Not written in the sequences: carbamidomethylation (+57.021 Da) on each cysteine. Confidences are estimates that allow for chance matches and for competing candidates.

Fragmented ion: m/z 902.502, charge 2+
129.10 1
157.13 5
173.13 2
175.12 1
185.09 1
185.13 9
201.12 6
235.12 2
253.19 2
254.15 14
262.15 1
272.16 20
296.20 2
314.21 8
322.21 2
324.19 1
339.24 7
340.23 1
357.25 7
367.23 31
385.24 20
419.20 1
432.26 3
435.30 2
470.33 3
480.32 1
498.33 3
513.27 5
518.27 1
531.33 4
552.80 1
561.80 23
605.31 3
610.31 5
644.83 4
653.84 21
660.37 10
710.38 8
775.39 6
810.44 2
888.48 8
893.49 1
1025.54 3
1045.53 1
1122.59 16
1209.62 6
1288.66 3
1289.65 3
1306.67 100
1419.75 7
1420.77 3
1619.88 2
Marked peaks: y12 = 1306.67 | b4-18 = 367.23 | y10^2+ = 561.80 | y12^2+ = 653.84 | b3 = 272.16 | b4 = 385.24 | y10 = 1122.59 | b3-18 = 254.15 | y6 = 660.37 | b2 = 185.13 | y13^2+ = 710.38 | y8 = 888.48 | int ISL = 314.21 | a4 = 357.25 | y13 = 1419.75 | y7 = 775.39 | y11 = 1209.62 | int IS = 201.12 | y9^2+ = 513.27 | a2 = 157.13 | y12-18^2+ = 644.83 | y5 = 531.33 | y12-18 = 1288.66 | y4 = 432.26 | a5 = 470.33 | y9 = 1025.54 | y12-17 = 1289.65 | y11^2+ = 605.31 | b5 = 498.33 | y15^2+ = 810.44 | int ISL-18 = 296.20 | int PH = 235.12 | int IS-28 = 173.13 | y15 = 1619.88 | parent-18^2+ = 893.49 | y1 = 175.12 | y10-18^2+ = 552.80 | y2 = 262.15 | b5-18 = 480.32 | int PS = 185.09 | int PSPH = 419.20
Matches:
1) AISLLPSPHLDEVGISR	0.99
Formula: C80H134N22O25
Calculated mass: 1802.9890 Da
Bond coverage: 14 of 16
Residues whose order the peaks leave open: A1-I2, G14-I15

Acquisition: Sample conditions: run type: standard. Fragmentation method: HCD. Source: synthetic peptides.